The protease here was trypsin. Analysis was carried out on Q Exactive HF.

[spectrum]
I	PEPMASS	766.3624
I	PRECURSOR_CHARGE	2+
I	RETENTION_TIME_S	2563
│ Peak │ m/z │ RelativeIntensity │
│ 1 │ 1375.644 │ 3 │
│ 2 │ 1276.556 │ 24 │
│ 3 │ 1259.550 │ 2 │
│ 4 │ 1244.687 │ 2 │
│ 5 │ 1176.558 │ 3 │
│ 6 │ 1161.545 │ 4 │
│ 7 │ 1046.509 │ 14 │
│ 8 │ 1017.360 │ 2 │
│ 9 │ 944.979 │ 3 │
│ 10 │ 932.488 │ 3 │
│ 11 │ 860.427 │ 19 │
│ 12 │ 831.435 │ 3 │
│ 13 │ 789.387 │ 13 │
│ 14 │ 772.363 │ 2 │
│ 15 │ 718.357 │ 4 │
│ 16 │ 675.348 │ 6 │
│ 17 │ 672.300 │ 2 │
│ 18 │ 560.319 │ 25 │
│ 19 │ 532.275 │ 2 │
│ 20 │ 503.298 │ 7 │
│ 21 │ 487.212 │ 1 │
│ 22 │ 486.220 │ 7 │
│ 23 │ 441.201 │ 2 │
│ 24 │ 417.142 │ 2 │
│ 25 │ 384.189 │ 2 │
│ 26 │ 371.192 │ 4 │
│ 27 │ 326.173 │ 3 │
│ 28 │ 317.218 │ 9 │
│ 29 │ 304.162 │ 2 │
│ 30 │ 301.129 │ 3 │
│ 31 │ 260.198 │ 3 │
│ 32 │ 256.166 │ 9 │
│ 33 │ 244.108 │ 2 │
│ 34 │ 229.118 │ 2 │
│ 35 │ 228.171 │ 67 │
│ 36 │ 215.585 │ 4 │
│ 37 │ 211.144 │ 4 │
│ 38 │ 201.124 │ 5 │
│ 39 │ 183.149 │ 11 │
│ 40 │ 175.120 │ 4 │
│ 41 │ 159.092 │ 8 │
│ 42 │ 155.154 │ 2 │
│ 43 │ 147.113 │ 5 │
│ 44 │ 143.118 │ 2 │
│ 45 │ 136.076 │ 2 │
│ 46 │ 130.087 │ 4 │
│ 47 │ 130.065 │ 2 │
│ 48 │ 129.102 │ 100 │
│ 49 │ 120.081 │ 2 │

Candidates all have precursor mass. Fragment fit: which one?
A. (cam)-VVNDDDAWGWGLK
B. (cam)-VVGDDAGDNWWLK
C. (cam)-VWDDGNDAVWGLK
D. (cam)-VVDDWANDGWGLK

Candidate D: (cam)-VVDDWANDGWGLK. The b and y ion matches total 8 for A, 5 for B, 5 for C and 16 for D.

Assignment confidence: 85%
Assignments:
mz,ion
129.102,a1
130.087,y1-NH3
147.113,y1
159.092,W immonium
228.171,a2
244.108,GW internal
256.166,b2
260.198,y2
301.129,GWG internal
317.218,y3
371.192,b3
417.142,DDW internal
486.220,b4
503.298,y4
560.319,y5
672.300,b5
675.348,y6
772.363,y7-NH3
789.387,y7
860.427,y8
1046.509,y9
1161.545,y10
1259.550,y11-NH3
1276.556,y11
1375.644,y12